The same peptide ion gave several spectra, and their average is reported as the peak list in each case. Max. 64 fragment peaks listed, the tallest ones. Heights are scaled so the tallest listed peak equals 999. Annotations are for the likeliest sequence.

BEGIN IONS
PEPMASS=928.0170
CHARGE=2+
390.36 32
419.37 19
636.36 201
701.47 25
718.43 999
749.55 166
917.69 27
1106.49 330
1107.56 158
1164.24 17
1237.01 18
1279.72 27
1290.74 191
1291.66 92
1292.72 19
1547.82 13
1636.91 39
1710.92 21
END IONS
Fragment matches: a1 (390.36); b3 (636.36); y6-NH3 (701.47); y6 (718.43); b4 (749.55); b6-H2O (917.69); y10 (1106.49); y10 13C (1107.56); y12 (1290.74); y12 13C (1291.66)
Rank 1: [iTRAQ8plex]-LFALGESDLPYAVR
Estimated probability: 90%
Mods: an iTRAQ 8-plex tag on the N-terminus | Matched intensity: 93% | Bonds covered: 4 of 13 | Protein: Probable carotenoid cleavage dioxygenase 4, chloroplastic (CCD4, O49675) | Taxon: Arabidopsis thaliana | Order taken from the database: L1-F2, G5-D8, L9-R14

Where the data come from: The sample was obtained from Arabidopsis thaliana. The experiment used CID for fragmentation. Fragment m/z values are accurate only to about 0.5.